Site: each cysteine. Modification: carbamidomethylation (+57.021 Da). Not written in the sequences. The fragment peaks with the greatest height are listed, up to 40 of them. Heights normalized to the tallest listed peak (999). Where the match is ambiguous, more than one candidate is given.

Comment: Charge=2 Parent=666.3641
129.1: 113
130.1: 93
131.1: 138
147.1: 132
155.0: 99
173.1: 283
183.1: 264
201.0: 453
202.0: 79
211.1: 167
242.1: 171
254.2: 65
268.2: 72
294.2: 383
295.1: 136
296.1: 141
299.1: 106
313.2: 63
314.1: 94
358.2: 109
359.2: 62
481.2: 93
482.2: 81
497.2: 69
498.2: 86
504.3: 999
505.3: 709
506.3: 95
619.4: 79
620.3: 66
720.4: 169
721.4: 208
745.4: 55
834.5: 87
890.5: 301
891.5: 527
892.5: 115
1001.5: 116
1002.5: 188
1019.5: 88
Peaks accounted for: y(4) = 504.3, b(2) = 201.0, y(2) = 294.2, y(8) = 890.5, a(2) = 173.1, b(2)-H2O = 183.1, y(6) = 720.4, b(3)-H2O = 296.1, y(1) = 147.1, y(9)-NH3 = 1001.5, y(1)-H2O = 129.1, b(3) = 314.1, b(5)-H2O = 481.2, y(5) = 619.4
Rank 1: EALQGITDPLFK
Chance of being right: 0.99
Lower-ranked matches: none
Elemental formula: C61H98N14O19
Share of listed intensity explained: 49%
Order taken from the database: E1-A2, G5-I6, P9-L10

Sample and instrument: Digestion: trypsin. Fragmentation was carried out by HCD. Fragment tolerance: 0.5 m/z.